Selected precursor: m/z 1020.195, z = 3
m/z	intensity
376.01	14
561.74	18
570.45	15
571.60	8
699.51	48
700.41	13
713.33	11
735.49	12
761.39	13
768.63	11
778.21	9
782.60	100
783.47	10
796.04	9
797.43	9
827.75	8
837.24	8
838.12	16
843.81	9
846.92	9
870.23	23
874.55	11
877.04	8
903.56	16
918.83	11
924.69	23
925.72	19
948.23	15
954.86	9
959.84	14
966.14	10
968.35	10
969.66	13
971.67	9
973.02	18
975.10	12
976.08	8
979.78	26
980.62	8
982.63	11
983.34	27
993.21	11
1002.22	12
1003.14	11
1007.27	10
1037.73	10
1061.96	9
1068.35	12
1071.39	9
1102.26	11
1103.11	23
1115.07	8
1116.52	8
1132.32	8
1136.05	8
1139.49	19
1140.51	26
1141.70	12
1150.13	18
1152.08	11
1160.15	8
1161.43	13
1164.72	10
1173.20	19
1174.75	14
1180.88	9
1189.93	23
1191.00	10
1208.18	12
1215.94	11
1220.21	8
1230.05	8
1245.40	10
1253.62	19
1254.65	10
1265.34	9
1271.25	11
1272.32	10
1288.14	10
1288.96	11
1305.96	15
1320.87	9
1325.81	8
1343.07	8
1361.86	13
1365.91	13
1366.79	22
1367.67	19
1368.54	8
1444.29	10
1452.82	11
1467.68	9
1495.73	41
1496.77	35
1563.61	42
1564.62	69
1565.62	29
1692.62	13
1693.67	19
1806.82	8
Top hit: (tmt)-VIQEPQSELLEPVC(nem)HQLFEFYR
ID confidence: confident, 99%
Mods: a TMT 6/10/11-plex tag on the N-terminus and N-ethylmaleimide on C14
Molecular formula: C138[13C]4H213N32[15N]O40S
Monoisotopic mass: 3057.5473 Da
Share of listed intensity explained: 35%
Backbone bonds with an ion: 12 of 21
Protein's organism: Mus musculus
Order not fixed by the main ion series: I2-Q3, S7-E8, P12-C14, H15-Q16, F18-R22
Peaks accounted for: 761.39 is y5; 874.55 is y6; 1139.49 is y8; 1563.61 is y11; 782.60 is y11 2+; 1692.62 is y12; 903.56 is y13 2+; 959.84 is y14 2+; 1068.35 is y16 2+; 1132.32 is y17 2+; 1180.88 is y18 2+; 1245.40 is y19 2+; 1365.91 is y21 2+; 699.51 is b4; 1140.51 is b8; 1253.62 is b9; 1366.79 is b10; 1495.73 is b11; 837.24 is b13-H2O 2+; 570.45 is b3 or y8 2+; 846.92 is y12 2+ or b13 2+; 700.41 is b4 isotope; 1141.70 is b8 isotope; 1254.65 is b9 isotope; 1496.77 is b11 isotope

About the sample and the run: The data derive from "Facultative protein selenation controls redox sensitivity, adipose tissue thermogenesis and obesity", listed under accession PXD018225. Species of origin: Mus musculus. The digestion used trypsin. Acquired on LTQ Orbitrap Velos with CID. Fragment tolerance: 0.5 m/z.